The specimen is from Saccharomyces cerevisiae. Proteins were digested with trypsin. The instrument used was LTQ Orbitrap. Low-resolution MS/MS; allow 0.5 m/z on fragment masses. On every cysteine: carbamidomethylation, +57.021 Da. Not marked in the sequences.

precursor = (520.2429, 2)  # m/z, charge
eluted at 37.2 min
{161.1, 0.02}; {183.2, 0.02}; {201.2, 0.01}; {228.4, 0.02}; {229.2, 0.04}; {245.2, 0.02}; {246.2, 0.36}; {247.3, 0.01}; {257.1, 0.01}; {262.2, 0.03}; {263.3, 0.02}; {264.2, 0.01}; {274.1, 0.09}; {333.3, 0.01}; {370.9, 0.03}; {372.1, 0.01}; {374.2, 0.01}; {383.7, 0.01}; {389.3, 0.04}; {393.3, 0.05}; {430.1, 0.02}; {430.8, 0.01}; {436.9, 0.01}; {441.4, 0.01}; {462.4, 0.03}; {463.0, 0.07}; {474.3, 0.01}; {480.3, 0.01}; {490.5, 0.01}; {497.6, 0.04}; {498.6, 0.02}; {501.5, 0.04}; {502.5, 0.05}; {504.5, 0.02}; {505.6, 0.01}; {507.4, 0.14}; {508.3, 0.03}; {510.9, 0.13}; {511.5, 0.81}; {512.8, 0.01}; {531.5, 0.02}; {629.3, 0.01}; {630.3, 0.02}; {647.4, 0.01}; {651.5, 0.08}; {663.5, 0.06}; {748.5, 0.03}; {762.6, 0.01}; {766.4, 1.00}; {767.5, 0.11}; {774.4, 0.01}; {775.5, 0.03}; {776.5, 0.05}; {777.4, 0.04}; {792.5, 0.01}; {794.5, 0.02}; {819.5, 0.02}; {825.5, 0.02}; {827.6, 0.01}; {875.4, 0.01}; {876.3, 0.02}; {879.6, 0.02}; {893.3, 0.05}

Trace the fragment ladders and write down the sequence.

Precursor m/z 520.2429, charge 2+, neutral mass 1038.471 Da.

y fragments, read from the C-terminus, starting with one water and one proton (19.018):
y? 393.3: +374.3 = residues left unassigned
y? 651.5: +258.2 = tentatively E + E
y? 766.4: +114.9 = D
From the final y ion to the full peptide (MH+): 273.1 = possibly C(+57.02) + L/I, or S + W (order not shown)

b series (read from the N-terminus; start 1.007, a proton):
b2 274.1: +273.1 = possibly C(+57.02) + L/I, or S + W (order not shown)
b3 389.3: +115.2 = D
b? 794.5: +405.2 = residues left unassigned
b? 893.3: +98.8 = V
Spacing between the final b ion and MH+ minus water: 128.2 = K/Q

Given the precursor mass, the b ion at 794.5 and the y ion at 393.3 break bonds that are 147.3 apart: F

Sequence with mass gaps: [273.1]D[258.2]FV(K/Q).

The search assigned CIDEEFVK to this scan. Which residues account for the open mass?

273.1 Da is C[Carbamidomethyl]I, whose residues add up to 273.115.
258.2 Da is EE, whose residues add up to 258.085.
Calculated mass 1038.469 Da; observed 1038.471 Da.

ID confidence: 99%
Peak annotations:
- 766.4: y6
- 511.5: parent-18^2+
- 246.2: y2 or a2
- 767.5: y6 isotope
- 274.1: b2
- 651.5: y5
- 893.3: b7
- 393.3: y3
- 229.2: y2-17
- 389.3: b3
- 748.5: y6-18
- 794.5: b6